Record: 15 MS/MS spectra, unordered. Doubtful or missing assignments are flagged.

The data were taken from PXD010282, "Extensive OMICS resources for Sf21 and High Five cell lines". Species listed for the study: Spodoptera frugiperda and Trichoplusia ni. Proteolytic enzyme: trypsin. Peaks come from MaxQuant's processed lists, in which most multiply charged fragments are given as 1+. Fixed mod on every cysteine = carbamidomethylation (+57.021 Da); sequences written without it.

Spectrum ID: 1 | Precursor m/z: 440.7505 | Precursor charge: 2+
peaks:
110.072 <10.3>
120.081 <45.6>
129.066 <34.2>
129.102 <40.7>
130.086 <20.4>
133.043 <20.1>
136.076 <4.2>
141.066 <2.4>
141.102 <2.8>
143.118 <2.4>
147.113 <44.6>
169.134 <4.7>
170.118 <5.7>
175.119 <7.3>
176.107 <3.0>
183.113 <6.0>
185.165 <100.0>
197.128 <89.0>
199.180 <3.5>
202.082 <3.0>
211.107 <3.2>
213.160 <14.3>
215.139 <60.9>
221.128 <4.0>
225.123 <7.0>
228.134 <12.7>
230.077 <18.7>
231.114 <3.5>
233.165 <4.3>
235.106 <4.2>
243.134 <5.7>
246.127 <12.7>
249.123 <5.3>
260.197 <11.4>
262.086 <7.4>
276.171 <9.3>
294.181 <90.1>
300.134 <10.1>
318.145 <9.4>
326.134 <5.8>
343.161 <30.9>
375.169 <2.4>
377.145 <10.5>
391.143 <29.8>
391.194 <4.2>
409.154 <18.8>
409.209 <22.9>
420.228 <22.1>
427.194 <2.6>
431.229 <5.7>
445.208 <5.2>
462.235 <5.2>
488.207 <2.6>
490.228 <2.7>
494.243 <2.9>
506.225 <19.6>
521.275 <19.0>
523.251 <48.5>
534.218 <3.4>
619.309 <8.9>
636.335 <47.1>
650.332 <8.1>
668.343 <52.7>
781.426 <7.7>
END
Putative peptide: VIFTCIK (98%)
Calculated monoisotopic mass: 879.4888 Da
Cleavages seen: 6 of 6
Ions assigned: 147.113 -> y1+ +K, 260.197 -> y2+ +I, 420.228 -> y3+ +C, 521.275 -> y4+ +T, 668.343 -> y5+ +F, 781.426 -> y6+ +I, 213.160 -> b2+ +VI, 129.102 -> y1-H2O+, 130.086 -> y1-NH3+, 650.332 -> y5-H2O+, 185.165 -> a2+, 375.169 -> internal-TCI, 391.143 -> internal-FTC-H2O, 409.154 -> internal-FTC, 120.081 -> imm F, 133.043 -> imm C(cam)

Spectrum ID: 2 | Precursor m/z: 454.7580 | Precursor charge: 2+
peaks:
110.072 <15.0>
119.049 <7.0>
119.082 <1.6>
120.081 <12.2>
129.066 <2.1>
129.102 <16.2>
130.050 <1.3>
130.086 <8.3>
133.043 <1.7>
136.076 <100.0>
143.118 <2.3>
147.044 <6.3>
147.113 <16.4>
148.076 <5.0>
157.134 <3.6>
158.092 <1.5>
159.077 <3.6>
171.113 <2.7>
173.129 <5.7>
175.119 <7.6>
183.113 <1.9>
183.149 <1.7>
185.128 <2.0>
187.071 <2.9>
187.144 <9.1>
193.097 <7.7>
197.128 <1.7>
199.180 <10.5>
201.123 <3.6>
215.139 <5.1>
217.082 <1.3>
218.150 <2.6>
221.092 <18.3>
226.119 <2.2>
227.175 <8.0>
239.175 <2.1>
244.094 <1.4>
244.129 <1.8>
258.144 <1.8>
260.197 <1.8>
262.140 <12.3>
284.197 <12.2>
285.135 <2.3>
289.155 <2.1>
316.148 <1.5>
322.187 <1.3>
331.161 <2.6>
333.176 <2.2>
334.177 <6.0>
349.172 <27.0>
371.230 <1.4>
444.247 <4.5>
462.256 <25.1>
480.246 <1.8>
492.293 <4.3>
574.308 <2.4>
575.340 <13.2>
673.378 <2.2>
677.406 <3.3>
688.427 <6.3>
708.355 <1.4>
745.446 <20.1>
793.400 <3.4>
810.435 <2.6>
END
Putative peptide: YGLILSDK (99%)
Calculated monoisotopic mass: 907.5015 Da
Cleavages seen: 7 of 7
Ions assigned: 147.113 -> y1+ +K, 262.140 -> y2+ +D, 349.172 -> y3+ +S, 462.256 -> y4+ +L, 575.340 -> y5+ +I, 688.427 -> y6+ +L, 745.446 -> y7+ +G, 221.092 -> b2+ +YG, 334.177 -> b3+ +L, 129.102 -> y1-H2O+, 130.086 -> y1-NH3+, 244.129 -> y2-H2O+, 331.161 -> y3-H2O+, 444.247 -> y4-H2O+, 193.097 -> a2+, 143.118 -> internal-GL-CO, 171.113 -> internal-GL, 173.129 -> internal-LS-CO, 183.113 -> internal-LS-H2O, 199.180 -> internal-LI-CO, 201.123 -> internal-LS, 227.175 -> internal-LI, 284.197 -> internal-GLI, 316.148 -> internal-LSD, 136.076 -> imm Y

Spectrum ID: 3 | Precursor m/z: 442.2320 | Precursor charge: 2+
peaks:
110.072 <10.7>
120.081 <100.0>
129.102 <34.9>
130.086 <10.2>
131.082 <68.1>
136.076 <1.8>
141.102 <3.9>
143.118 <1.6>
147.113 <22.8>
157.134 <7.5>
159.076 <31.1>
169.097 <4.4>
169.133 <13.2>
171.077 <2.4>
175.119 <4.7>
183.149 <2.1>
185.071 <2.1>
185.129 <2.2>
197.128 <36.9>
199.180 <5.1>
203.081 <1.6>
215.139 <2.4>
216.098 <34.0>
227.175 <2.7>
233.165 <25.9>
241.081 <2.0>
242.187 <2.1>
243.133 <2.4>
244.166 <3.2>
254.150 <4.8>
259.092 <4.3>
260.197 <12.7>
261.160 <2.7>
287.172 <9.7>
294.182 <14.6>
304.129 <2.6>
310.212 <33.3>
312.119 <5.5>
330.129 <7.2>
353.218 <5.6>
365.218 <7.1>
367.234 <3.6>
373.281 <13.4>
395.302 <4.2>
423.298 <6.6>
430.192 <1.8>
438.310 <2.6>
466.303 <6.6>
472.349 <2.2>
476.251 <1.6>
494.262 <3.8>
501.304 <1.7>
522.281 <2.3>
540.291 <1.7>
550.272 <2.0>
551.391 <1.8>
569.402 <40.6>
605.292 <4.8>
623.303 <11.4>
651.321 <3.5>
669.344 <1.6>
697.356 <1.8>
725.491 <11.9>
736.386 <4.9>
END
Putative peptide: FIEEAFK (95%)
Calculated monoisotopic mass: 882.4487 Da
Cleavages seen: 6 of 6
Ions assigned: 147.113 -> y1+ +K, 294.182 -> y2+ +F, 365.218 -> y3+ +A, 494.262 -> y4+ +E, 623.303 -> y5+ +E, 736.386 -> y6+ +I, 261.160 -> b2+ +FI, 129.102 -> y1-H2O+, 130.086 -> y1-NH3+, 476.251 -> y4-H2O+, 605.292 -> y5-H2O+, 233.165 -> a2+, 312.119 -> internal-EEA-H2O, 330.129 -> internal-EEA, 120.081 -> imm F

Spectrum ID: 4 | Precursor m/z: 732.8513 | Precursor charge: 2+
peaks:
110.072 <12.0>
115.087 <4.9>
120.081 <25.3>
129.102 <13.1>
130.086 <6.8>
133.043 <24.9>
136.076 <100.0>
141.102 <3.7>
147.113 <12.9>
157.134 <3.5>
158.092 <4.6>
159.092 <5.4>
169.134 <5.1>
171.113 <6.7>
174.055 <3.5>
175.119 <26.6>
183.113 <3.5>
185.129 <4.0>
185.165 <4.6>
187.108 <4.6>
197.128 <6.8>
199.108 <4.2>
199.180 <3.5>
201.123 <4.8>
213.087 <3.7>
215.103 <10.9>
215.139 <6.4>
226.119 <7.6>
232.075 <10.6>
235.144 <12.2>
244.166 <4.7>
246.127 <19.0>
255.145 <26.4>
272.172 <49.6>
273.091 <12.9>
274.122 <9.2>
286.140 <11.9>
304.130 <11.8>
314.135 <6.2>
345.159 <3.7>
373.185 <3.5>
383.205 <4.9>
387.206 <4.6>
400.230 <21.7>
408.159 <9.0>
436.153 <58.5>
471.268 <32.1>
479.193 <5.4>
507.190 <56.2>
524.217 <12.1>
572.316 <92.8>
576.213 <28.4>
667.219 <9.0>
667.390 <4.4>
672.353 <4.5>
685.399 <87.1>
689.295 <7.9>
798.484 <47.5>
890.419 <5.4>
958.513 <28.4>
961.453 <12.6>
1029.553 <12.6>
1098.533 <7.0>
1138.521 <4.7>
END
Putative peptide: unknown

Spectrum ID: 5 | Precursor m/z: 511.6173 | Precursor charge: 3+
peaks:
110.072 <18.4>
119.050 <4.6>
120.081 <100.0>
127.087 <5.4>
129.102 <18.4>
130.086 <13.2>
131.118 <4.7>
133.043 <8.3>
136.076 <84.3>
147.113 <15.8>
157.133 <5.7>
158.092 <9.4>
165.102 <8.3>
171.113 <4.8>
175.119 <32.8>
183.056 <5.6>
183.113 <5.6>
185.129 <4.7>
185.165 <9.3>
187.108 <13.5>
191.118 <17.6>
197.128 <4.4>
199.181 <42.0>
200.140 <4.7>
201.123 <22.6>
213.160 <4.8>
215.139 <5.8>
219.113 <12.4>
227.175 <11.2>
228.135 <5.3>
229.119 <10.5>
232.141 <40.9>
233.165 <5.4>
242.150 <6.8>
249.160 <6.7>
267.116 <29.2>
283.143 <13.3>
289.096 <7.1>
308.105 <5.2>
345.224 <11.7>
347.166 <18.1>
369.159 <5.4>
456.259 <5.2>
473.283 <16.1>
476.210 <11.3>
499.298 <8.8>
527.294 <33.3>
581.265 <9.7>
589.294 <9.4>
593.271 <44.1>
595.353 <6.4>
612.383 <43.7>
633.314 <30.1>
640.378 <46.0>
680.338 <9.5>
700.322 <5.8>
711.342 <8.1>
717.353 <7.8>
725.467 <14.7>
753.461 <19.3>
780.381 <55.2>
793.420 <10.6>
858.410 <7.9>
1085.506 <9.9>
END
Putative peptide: LREQLIFCQLGR (99%)
Calculated monoisotopic mass: 1531.8293 Da
Cleavages seen: 8 of 11
Ions assigned: 175.119 -> y1+ +R, 232.141 -> y2+ +G, 345.224 -> y3+ +L, 473.283 -> y4+ +Q, 633.314 -> y5+ +C, 780.381 -> y6+ +F, 527.294 -> b4+, 640.378 -> b5+ +L, 753.461 -> b6+ +I, 158.092 -> y1-NH3+, 456.259 -> y4-NH3+, 127.087 -> b2-NH3++, 191.118 -> b3-H2O++, 499.298 -> a4+, 612.383 -> a5+, 725.467 -> a6+, 120.081 -> imm F, 133.043 -> imm C(cam)

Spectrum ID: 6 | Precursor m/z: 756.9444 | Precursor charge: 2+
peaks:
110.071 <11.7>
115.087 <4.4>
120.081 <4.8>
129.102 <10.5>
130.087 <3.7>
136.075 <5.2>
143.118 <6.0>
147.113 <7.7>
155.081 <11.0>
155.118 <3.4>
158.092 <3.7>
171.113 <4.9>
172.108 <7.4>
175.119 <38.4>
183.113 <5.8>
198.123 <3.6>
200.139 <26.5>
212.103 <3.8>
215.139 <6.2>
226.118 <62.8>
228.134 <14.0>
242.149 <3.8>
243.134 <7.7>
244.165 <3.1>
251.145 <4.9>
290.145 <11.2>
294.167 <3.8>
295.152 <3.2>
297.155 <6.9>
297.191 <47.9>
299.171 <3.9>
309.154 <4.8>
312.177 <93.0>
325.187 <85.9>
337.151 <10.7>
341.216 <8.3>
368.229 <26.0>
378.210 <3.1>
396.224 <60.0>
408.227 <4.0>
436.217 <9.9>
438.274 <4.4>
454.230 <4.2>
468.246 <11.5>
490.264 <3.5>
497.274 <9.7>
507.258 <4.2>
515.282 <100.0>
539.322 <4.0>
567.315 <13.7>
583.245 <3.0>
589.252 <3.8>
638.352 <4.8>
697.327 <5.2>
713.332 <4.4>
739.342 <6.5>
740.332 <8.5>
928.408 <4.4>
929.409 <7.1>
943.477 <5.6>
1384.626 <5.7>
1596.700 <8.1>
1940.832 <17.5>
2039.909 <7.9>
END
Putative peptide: no reliable match

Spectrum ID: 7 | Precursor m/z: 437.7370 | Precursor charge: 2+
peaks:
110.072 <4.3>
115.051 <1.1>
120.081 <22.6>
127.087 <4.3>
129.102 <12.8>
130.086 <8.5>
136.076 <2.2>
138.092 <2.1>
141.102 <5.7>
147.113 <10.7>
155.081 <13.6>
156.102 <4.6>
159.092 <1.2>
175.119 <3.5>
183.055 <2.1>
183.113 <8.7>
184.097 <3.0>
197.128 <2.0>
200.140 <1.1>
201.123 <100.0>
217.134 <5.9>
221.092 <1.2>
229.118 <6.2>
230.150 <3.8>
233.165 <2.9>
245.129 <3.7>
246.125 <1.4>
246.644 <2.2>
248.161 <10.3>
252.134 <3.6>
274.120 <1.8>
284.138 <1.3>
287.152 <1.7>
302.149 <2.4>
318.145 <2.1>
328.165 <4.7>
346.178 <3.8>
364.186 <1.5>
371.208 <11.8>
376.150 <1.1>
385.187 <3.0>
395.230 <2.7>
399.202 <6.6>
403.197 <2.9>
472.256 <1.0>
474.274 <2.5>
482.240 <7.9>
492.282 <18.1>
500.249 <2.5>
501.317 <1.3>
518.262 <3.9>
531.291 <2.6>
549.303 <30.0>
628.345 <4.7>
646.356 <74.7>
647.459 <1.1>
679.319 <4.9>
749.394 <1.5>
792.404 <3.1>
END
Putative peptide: DLPGPFTK (98%)
Calculated monoisotopic mass: 873.4596 Da
Cleavages seen: 6 of 7
Ions assigned: 147.113 -> y1+ +K, 248.161 -> y2+ +T, 395.230 -> y3+ +F, 492.282 -> y4+ +P, 246.644 -> y4++, 549.303 -> y5+ +G, 646.356 -> y6+ +P, 229.118 -> b2+ +DL, 129.102 -> y1-H2O+, 130.086 -> y1-NH3+, 230.150 -> y2-H2O+, 474.274 -> y4-H2O+, 531.291 -> y5-H2O+, 628.345 -> y6-H2O+, 201.123 -> a2+, 127.087 -> internal-PG-CO, 155.081 -> internal-PG, 217.134 -> internal-PF-CO, 245.129 -> internal-PF, 252.134 -> internal-PGP, 302.149 -> internal-GPF, 328.165 -> internal-PFT-H2O, 346.178 -> internal-PFT, 399.202 -> internal-PGPF, 403.197 -> internal-GPFT, 500.249 -> internal-PGPFT, 120.081 -> imm F

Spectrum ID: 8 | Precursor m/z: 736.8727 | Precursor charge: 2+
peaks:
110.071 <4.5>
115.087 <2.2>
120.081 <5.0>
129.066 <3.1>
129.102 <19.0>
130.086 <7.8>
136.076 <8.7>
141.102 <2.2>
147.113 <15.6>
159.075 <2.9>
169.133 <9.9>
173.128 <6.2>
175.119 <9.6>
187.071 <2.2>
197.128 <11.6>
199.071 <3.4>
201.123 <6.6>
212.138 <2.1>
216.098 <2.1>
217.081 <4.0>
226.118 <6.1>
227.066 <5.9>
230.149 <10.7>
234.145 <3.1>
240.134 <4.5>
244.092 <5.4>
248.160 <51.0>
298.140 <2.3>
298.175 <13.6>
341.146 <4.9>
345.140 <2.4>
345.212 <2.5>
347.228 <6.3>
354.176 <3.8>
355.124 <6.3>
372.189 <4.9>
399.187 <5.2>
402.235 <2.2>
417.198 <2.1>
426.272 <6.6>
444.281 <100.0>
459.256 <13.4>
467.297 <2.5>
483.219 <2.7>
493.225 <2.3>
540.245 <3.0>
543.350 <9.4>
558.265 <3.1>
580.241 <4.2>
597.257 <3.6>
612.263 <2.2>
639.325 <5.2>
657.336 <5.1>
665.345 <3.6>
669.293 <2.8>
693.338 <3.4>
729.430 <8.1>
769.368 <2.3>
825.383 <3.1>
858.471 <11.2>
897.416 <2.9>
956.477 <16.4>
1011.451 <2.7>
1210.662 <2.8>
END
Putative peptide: no reliable match

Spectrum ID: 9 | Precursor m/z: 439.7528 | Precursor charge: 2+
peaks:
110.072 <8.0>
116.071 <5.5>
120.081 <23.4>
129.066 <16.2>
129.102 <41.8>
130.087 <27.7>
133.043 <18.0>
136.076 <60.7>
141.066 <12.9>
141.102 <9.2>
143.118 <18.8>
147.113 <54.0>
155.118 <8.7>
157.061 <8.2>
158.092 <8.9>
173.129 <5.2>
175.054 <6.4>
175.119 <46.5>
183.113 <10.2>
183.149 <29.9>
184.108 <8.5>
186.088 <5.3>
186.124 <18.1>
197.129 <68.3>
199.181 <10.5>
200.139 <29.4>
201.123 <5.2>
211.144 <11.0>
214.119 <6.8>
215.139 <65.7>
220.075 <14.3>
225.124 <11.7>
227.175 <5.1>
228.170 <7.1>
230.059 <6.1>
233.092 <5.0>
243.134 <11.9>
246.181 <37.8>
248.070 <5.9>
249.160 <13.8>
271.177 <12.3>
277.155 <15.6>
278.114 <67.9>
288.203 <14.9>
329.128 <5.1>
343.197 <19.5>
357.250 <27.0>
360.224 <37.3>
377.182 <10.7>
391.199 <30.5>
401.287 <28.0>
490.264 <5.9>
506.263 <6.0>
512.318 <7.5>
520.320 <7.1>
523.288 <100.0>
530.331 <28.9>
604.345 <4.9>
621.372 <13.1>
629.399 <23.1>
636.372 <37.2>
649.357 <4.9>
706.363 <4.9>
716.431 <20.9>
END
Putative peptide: EIIYNVK (55%); else ELIYNVK (40%)
I/L variants: identical fragment masses.
Ions assigned (first sequence): 147.113 -> y1+ +K, 246.181 -> y2+ +V, 360.224 -> y3+ +N, 523.288 -> y4+ +Y, 636.372 -> y5+ +I, 243.134 -> b2+ +EI, 129.102 -> y1-H2O+, 130.087 -> y1-NH3+, 228.170 -> y2-H2O+, 343.197 -> y3-NH3+, 506.263 -> y4-NH3+, 225.124 -> b2-H2O+, 215.139 -> a2+, 377.182 -> internal-YNV, 391.199 -> internal-IYN, 490.264 -> internal-IYNV, 136.076 -> imm Y

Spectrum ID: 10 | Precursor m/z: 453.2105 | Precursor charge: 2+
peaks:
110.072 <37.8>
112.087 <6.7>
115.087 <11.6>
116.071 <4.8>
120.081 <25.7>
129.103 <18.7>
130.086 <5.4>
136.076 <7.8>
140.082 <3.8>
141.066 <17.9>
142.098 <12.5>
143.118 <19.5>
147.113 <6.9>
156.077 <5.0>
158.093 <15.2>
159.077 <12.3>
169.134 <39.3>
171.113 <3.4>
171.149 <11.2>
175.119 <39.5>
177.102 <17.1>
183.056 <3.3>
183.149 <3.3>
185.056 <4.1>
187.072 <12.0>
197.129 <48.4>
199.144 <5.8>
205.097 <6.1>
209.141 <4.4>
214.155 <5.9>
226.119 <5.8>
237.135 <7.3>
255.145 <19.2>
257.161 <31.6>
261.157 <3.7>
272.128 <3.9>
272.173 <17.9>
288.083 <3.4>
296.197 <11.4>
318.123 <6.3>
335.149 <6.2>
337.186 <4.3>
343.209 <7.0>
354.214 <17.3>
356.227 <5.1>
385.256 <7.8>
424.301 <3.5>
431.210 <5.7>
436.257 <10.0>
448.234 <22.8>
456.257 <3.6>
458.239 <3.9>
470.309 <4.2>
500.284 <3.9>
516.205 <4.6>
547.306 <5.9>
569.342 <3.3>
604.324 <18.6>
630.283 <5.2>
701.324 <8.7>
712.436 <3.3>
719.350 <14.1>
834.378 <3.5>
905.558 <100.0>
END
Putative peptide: ADDGVLCR (99%)
Calculated monoisotopic mass: 904.4073 Da
Cleavages seen: 7 of 7
Ions assigned: 175.119 -> y1+ +R, 335.149 -> y2+ +C, 448.234 -> y3+ +L, 547.306 -> y4+ +V, 604.324 -> y5+ +G, 719.350 -> y6+ +D, 834.378 -> y7+ +D, 187.072 -> b2+ +AD, 158.093 -> y1-NH3+, 318.123 -> y2-NH3+, 431.210 -> y3-NH3+, 159.077 -> a2+, 288.083 -> internal-DDG, 112.087 -> imm R-NH3

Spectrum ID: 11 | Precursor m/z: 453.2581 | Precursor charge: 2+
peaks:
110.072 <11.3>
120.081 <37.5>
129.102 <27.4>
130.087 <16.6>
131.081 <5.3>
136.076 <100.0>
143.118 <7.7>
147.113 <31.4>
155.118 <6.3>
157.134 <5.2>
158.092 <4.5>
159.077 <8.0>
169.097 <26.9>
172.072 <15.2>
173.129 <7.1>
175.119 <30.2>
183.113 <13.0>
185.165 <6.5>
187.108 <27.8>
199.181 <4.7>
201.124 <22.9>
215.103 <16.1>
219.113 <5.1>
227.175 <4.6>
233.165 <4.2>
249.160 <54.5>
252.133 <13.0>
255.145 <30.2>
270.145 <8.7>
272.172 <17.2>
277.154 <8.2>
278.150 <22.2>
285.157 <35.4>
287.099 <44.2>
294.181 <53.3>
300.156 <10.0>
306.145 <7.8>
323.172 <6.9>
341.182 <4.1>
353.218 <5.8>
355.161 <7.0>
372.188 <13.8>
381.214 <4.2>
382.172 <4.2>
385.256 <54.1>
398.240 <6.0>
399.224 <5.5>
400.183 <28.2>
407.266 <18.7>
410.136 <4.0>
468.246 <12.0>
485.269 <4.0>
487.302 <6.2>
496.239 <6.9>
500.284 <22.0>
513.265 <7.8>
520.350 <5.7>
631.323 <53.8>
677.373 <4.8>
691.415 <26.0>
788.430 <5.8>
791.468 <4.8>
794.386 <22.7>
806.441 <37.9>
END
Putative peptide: VDGNLLFK (95%)
Calculated monoisotopic mass: 904.5018 Da
Cleavages seen: 6 of 7
Ions assigned: 147.113 -> y1+ +K, 294.181 -> y2+ +F, 407.266 -> y3+ +L, 520.350 -> y4+ +L, 691.415 -> y6+ +GN, 806.441 -> y7+ +D, 215.103 -> b2+ +VD, 129.102 -> y1-H2O+, 130.087 -> y1-NH3+, 277.154 -> y2-NH3+, 788.430 -> y7-H2O+, 187.108 -> a2+, 285.157 -> internal-GNL, 287.099 -> internal-DGN, 398.240 -> internal-GNLL, 400.183 -> internal-DGNL, 120.081 -> imm F

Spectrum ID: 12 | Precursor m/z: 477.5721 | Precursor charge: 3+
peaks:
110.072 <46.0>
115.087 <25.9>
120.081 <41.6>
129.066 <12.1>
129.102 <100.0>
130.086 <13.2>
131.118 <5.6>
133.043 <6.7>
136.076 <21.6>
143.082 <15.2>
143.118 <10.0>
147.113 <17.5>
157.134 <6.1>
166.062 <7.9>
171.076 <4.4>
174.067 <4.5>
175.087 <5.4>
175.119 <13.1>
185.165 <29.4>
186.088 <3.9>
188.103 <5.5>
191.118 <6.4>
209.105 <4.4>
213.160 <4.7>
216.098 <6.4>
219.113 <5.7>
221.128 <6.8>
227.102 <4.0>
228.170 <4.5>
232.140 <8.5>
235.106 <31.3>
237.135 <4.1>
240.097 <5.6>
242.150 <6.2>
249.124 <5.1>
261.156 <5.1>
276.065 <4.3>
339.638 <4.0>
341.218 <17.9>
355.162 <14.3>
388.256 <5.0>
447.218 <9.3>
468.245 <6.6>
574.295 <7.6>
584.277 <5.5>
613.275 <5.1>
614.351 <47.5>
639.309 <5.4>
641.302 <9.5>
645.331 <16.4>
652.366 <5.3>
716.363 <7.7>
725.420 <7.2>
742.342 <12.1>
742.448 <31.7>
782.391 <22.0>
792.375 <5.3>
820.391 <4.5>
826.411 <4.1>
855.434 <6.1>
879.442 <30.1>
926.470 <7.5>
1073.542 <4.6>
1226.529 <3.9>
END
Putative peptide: no confident match

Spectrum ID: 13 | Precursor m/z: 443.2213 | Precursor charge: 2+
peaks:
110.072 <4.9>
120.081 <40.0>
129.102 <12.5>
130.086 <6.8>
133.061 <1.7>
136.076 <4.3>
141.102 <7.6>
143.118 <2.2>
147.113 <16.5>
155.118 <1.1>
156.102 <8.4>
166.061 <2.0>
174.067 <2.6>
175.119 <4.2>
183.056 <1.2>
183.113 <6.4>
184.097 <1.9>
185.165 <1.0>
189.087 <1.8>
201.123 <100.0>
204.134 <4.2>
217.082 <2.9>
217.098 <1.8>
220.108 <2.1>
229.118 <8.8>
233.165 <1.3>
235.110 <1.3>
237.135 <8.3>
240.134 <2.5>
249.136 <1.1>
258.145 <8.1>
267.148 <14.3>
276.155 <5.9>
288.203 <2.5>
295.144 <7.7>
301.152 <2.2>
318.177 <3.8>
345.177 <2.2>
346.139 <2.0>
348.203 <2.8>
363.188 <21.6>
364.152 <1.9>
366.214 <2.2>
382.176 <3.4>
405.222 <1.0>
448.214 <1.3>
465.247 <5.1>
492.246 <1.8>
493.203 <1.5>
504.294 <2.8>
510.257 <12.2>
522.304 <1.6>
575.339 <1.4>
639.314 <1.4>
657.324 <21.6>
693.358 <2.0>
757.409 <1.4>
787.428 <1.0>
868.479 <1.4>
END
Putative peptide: DIFFSEK (90%)
Calculated monoisotopic mass: 884.4280 Da
Cleavages seen: 5 of 6
Ions assigned: 147.113 -> y1+ +K, 276.155 -> y2+ +E, 363.188 -> y3+ +S, 510.257 -> y4+ +F, 657.324 -> y5+ +F, 229.118 -> b2+ +DI, 129.102 -> y1-H2O+, 130.086 -> y1-NH3+, 258.145 -> y2-H2O+, 345.177 -> y3-H2O+, 492.246 -> y4-H2O+, 639.314 -> y5-H2O+, 201.123 -> a2+, 189.087 -> internal-SE-CO, 217.082 -> internal-SE, 217.098 -> internal-FS-H2O, 235.110 -> internal-FS, 267.148 -> internal-FF-CO, 295.144 -> internal-FF, 346.139 -> internal-FSE-H2O, 364.152 -> internal-FSE, 382.176 -> internal-FFS, 120.081 -> imm F

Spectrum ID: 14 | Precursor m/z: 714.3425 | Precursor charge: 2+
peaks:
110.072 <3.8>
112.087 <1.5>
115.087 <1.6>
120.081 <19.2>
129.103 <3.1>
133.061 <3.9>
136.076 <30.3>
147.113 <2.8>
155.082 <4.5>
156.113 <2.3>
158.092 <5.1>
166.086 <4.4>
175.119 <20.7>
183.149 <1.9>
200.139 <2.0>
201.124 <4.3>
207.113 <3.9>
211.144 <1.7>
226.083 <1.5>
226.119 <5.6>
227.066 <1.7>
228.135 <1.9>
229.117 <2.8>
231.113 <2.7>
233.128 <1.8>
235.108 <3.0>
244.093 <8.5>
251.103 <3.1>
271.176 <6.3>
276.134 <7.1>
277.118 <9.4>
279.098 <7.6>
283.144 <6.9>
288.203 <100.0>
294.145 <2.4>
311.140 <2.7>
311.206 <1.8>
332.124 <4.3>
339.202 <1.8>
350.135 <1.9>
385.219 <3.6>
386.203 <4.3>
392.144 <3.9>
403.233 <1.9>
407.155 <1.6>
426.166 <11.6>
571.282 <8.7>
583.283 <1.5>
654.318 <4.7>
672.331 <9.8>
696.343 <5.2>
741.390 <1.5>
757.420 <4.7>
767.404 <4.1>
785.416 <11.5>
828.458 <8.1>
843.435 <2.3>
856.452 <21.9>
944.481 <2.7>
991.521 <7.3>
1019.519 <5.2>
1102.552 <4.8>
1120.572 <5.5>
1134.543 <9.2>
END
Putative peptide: not identified

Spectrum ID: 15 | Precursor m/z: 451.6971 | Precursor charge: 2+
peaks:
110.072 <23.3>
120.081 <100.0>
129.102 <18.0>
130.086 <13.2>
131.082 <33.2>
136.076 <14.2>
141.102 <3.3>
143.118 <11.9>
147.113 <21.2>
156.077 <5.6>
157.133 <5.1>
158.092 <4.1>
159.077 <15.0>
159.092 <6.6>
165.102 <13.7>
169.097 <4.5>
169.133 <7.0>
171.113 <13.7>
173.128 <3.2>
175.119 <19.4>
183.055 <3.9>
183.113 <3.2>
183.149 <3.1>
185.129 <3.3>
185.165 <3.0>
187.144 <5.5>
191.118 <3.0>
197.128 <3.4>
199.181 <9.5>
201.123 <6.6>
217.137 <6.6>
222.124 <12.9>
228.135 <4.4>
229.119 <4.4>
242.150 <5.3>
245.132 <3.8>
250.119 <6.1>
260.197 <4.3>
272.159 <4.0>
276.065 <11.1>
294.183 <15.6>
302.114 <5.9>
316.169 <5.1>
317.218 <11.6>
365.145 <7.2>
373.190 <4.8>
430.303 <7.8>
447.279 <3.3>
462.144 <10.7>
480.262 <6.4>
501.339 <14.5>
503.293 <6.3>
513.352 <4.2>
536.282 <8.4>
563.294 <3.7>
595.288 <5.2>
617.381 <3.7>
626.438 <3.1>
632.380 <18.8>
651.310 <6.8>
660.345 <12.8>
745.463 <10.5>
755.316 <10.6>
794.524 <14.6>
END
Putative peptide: none found